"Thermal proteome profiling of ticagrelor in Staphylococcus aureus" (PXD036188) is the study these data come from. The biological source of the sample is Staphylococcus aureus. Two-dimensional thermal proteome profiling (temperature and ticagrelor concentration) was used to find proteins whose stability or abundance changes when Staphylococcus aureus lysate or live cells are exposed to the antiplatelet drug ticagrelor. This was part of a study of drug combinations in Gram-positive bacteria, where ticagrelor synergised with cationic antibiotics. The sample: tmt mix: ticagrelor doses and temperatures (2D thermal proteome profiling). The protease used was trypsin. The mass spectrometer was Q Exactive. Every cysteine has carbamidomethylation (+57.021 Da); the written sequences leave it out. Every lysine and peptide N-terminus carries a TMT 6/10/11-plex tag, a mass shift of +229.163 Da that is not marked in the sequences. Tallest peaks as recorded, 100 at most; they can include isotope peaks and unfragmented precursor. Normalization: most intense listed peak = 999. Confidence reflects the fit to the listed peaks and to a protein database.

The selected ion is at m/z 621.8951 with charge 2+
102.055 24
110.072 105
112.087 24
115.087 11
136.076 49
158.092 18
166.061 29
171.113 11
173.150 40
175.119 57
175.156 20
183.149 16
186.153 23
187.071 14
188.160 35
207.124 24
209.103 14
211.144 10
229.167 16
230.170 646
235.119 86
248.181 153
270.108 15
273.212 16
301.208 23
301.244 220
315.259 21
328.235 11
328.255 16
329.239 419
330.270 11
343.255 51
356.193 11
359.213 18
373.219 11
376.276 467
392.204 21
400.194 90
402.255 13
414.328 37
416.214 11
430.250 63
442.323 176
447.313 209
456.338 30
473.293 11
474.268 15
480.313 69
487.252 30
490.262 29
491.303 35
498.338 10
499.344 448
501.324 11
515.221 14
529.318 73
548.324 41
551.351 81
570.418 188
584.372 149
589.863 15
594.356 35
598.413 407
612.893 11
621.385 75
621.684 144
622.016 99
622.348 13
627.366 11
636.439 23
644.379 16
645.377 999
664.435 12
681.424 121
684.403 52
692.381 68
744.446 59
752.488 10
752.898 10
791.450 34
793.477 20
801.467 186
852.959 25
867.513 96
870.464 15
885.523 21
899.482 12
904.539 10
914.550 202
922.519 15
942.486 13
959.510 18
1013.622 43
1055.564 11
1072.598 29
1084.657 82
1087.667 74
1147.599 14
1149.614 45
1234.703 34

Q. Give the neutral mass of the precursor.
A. M = (m/z − 1.00728) × 2 = 1241.776 Da.

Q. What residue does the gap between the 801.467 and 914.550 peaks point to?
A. The distance between the peaks is 113.083, which fits the residue mass of leucine or isoleucine (L/I), 113.084.

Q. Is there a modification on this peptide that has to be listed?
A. No, none to report.

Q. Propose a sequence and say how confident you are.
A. VIGVPGDK, very strong, 99%

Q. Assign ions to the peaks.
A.
376.28 → y1 +K
491.30 → y2 +D
548.32 → y3 +G
645.38 → y4 +P
744.45 → y5 +V
801.47 → y6 +G
914.55 → y7 +I
329.24 → b1 +V
442.32 → b2 +I
499.34 → b3 +G
598.41 → b4 +V
752.49 → b6 +PG
867.51 → b7 +D
473.29 → y2-H2O
627.37 → y4-H2O
301.24 → a1
414.33 → a2
570.42 → a4
612.89 → precursor-H2O++
171.11 → internal IG
270.11 → internal PGD
230.17 → tag ion

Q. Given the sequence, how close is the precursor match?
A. The calculated m/z equals 621.8947; accordingly, the error equals +0.6 ppm.

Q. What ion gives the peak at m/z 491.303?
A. That peak, m/z 491.303, is y2: the last 2 residues (DK), charge 1+.

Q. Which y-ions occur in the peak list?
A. y1, y2, y3, y4, y5, y6 and y7.

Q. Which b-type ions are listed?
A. b1, b2, b3, b4, b6 and b7.